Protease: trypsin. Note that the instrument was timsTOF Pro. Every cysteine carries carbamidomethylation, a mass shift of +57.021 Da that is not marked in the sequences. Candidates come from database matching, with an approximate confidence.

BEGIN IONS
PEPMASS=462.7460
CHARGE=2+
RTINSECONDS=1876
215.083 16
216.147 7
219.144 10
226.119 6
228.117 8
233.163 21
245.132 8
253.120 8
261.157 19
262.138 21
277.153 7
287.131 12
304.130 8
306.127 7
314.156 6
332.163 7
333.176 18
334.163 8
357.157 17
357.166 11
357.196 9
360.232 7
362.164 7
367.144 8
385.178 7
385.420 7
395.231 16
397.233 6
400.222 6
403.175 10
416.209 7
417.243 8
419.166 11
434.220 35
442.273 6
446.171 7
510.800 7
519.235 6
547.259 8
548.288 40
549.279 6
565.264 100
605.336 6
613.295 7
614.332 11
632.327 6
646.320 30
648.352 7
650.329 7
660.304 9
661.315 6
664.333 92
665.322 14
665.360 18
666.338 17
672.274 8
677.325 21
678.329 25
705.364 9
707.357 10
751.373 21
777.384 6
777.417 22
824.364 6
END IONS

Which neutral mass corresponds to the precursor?
923.477 Da, i.e. (m/z − 1.00728) × 2.

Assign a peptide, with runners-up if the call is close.
FLVMTADK - very strong

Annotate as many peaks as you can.
233.16 a(2); 261.16 b(2); 262.14 y(2); 304.13 internal-MTA; 332.16 internal-VMT; 333.18 y(3); 360.23 b(3); 416.21 y(4)-H2O; 434.22 y(4); 547.26 y(5)-H2O; 565.26 y(5); 646.32 y(6)-H2O; 664.33 y(6); 777.42 y(7)